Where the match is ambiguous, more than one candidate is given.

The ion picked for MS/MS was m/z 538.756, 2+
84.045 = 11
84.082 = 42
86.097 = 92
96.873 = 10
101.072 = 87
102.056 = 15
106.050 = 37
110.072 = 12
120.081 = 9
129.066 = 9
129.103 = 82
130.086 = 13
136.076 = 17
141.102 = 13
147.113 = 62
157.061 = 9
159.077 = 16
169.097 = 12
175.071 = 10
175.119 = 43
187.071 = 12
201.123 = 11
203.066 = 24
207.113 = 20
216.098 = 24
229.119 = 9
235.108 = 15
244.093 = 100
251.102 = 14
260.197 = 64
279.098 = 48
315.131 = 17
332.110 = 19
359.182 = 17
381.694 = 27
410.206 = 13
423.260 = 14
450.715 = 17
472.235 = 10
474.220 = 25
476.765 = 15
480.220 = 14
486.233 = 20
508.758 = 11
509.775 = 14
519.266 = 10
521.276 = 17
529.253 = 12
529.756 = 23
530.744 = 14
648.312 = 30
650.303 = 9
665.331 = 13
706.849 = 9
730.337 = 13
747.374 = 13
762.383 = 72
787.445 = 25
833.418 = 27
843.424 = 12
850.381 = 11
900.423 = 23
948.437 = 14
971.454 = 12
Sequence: [Carbamidomethyl]-ADAPSGTC[Carbamidomethyl]IK
How sure: 0.85
Chemical formula: C43H73N13O17S | Calculated mass: 1075.4968 Da | Cleavages seen: 7 of 9 | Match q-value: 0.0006 | Observed mass: 1075.497 Da
Peaks accounted for: K-NH3 immonium (84.082); L/I immonium (86.097); a1+ (101.072); b1+ (129.066); y1-H2O+ (129.103); y1-NH3+ (130.086); internal AP-CO (141.102); y1+ (147.113); internal GT (159.077); internal AP (169.097); internal DA (187.071); a2+ (216.098); b2+ (244.093); y2+ (260.197); b3+ (315.131); y7++ (381.694); y4+ (521.276); parent-H2O++ (529.756); y6+ (665.331); y7+ (762.383); y8+ (833.418)

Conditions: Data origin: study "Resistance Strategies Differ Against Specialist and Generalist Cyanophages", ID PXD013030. Sample details: organism: Synechococcus; treatment: cyanophage infection. Digestion: trypsin. Tandem mass spectra were obtained on Q Exactive by means of HCD fragmentation.